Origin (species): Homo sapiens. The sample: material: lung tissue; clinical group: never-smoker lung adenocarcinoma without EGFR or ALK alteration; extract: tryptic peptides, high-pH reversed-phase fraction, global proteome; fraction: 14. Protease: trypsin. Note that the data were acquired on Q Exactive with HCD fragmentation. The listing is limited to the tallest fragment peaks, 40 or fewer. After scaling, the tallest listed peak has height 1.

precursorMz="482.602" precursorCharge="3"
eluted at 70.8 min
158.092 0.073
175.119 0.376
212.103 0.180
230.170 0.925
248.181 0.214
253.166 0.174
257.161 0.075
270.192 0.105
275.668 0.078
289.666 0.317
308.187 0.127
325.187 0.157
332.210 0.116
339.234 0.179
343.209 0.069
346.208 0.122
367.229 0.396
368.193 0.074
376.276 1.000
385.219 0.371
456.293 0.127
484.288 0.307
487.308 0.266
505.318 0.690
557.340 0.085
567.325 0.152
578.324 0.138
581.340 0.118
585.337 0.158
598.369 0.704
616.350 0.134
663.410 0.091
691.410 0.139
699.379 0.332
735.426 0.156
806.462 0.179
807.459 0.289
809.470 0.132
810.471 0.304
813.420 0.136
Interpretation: IRDVTNNQEK[TMT6plex] 0.99
Modifications: a TMT 6/10/11-plex tag on K10 | Elemental formula: C57[13C]4H105N18[15N]O21 | Bonds covered: 8 of 9 | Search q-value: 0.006 | Protein: Exosome complex exonuclease RRP44 (DIS3, Q9Y2L1) | Location: 109-118 | Species: Homo sapiens | Measured neutral mass: 1444.784 Da | Residues the ladder does not order: I1-R2
Fragment ions:
158.092 0.073 (?)
175.119 0.376 (?)
212.103 0.180 (?)
230.170 0.925 (whole tag)
248.181 0.214 (?)
253.166 0.174 (y_2++)
257.161 0.075 (?)
270.192 0.105 (b_2)
275.668 0.078 (?)
289.666 0.317 (?)
308.187 0.127 (y_3-H2O++)
325.187 0.157 (?)
332.210 0.116 (?)
339.234 0.179 (?)
343.209 0.069 (?)
346.208 0.122 (?)
367.229 0.396 (?)
368.193 0.074 (b_3-NH3)
376.276 1.000 (y_1)
385.219 0.371 (b_3)
456.293 0.127 (a_4)
484.288 0.307 (b_4)
487.308 0.266 (y_2-H2O)
505.318 0.690 (y_2)
557.340 0.085 (a_5)
567.325 0.152 (b_5-H2O)
578.324 0.138 (?)
581.340 0.118 (?)
585.337 0.158 (b_5)
598.369 0.704 (?)
616.350 0.134 (y_3-NH3)
663.410 0.091 (?)
691.410 0.139 (?)
699.379 0.332 (b_6)
735.426 0.156 (?)
806.462 0.179 (?)
807.459 0.289 (?)
809.470 0.132 (?)
810.471 0.304 (?)
813.420 0.136 (b_7)